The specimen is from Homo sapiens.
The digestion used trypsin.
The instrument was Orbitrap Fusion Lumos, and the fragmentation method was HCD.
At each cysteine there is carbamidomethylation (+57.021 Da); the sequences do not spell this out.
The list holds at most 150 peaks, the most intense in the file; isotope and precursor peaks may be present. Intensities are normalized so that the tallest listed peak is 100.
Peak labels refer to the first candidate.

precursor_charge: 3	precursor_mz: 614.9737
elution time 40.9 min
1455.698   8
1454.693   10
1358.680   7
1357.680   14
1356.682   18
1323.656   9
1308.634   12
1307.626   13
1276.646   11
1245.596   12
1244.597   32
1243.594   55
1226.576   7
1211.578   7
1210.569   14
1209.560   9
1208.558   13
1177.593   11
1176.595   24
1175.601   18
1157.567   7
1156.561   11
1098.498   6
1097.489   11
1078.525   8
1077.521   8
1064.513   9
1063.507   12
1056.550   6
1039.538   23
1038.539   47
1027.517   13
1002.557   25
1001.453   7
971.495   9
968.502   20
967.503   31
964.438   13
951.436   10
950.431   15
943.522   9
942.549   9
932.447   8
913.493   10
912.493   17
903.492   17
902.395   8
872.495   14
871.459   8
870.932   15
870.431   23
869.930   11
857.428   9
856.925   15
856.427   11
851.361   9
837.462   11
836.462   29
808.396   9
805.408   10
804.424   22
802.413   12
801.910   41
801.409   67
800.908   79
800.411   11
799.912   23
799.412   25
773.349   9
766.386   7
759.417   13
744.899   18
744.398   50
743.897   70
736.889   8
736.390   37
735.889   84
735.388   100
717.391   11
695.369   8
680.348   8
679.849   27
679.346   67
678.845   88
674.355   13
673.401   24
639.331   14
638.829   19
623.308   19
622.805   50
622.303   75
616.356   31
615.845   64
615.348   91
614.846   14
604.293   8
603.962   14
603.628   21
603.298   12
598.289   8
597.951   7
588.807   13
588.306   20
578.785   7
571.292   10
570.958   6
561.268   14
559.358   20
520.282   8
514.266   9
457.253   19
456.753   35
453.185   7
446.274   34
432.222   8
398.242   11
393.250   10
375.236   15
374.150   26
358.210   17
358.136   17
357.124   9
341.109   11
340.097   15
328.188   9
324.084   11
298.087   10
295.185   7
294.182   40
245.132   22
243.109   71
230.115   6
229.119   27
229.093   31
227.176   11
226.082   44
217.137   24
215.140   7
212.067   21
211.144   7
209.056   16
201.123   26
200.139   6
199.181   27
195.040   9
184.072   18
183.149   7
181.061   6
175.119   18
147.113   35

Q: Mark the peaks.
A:
- y(1), 147.113
- y(2), 294.182
- y(3), 393.250
- y(7), 912.493
- y(7)²⁺, 456.753
- y(8), 1027.517
- y(8)²⁺, 514.266
- y(9), 1156.561
- y(9)²⁺, 578.785
- y(10), 1243.594
- y(10)²⁺, 622.303
- y(11), 1356.682
- y(11)²⁺, 678.845
- y(12)²⁺, 735.388
- y(13)²⁺, 800.908
- b(2), 243.109
- b(3), 374.150
- y(10)-NH3, 1226.576
- y(14)-NH3²⁺, 856.427
- b(2)-NH3, 226.082
- b(3)-NH3, 357.124
- y(2) isotope, 295.185
- y(7)²⁺ isotope, 457.253
- y(10)²⁺ isotope, 622.805
- y(10)²⁺ 2nd isotope, 623.308
- y(11)²⁺ isotope, 679.346
- y(11)²⁺ 2nd isotope, 679.849
- y(11)²⁺ 3rd isotope, 680.348
- y(12)²⁺ isotope, 735.889
- y(12)²⁺ 2nd isotope, 736.390
- y(12)²⁺ 3rd isotope, 736.889
- y(13)²⁺ isotope, 801.409
- y(13)²⁺ 2nd isotope, 801.910
- y(13)²⁺ 3rd isotope, 802.413
- y(14)-NH3²⁺ isotope, 856.925
- y(14)-NH3²⁺ 2nd isotope, 857.428
- y(7) isotope, 913.493
- y(9) isotope, 1157.567
- y(10) isotope, 1244.597
- y(10) 2nd isotope, 1245.596
- y(11) isotope, 1357.680
- y(11) 2nd isotope, 1358.680

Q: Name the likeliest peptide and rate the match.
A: NQMLISEDSRFEVFK
ID confidence: secure

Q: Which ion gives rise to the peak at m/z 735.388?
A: The peak at m/z 735.388 comes from y(12)²⁺, that is, the last 12 residues (LISEDSRFEVFK), charge 2+.

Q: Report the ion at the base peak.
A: It is y(12)²⁺ at m/z 735.388: the last 12 residues (LISEDSRFEVFK), charge 2+.

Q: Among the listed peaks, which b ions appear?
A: b2 and b3.

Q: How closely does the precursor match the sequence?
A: With a calculated m/z of 614.9733, the error comes to +0.6 ppm.